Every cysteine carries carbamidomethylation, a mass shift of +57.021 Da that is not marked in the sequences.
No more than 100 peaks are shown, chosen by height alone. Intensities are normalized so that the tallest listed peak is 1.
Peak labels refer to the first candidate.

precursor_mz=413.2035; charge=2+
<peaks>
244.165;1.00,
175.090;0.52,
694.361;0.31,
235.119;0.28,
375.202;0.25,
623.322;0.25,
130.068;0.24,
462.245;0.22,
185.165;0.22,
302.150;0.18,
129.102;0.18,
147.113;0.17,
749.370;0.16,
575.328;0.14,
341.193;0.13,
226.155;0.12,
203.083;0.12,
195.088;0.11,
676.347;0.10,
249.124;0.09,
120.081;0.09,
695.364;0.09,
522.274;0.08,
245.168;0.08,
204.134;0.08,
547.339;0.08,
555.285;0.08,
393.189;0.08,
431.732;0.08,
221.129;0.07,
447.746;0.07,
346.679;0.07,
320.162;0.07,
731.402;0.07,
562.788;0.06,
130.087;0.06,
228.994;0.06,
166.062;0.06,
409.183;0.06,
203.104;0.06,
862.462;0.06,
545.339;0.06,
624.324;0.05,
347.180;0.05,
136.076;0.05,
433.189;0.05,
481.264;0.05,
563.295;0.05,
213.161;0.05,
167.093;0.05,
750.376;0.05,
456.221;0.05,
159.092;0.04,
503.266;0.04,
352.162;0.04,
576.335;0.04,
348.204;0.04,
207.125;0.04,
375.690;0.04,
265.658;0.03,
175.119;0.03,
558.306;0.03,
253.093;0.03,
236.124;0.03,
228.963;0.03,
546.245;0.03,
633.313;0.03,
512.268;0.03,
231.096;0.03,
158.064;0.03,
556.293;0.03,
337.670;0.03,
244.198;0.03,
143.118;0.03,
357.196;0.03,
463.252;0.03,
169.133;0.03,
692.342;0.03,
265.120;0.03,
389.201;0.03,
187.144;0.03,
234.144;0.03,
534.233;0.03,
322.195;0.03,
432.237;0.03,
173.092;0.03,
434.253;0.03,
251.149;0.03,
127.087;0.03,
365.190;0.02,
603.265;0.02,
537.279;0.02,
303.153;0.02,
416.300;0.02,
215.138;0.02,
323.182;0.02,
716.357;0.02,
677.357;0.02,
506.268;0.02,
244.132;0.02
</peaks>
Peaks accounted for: 120.08 [immonium F] | 129.10 [y1-H2O] | 130.09 [y1-NH3] | 147.11 [y1] | 175.09 [a2] | 203.08 [b2] | 226.16 [y2-H2O] | 244.17 [y2] | 245.17 [y2+i] | 302.15 [int(ATF-H2O)] | 303.15 [int(ATF-H2O)+i] | 320.16 [int(ATF)] | 357.20 [y3-H2O] | 375.20 [y3] | 433.19 [b4-H2O] | 522.27 [y4] | 623.32 [y5] | 624.32 [y5+i] | 676.35 [y6-H2O] | 677.36 [y6-H2O+i] | 694.36 [y6] | 695.36 [y6+i]
Ranked matches:
1. MATFMPK: 99%
Chemical formula: C37H60N8O9S2 | Mass error: -0.0 ppm | Explained intensity: 46% | Backbone bonds with an ion: 6 of 6 | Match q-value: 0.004 | Order not shown by the fragments: none

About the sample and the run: Conditions of this sample: organism: Metallosphaera javensis; material: whole cells; treatment: none (host monoculture). Digest: trypsin. MS instrument: Orbitrap Exploris 480 | fragmentation: HCD.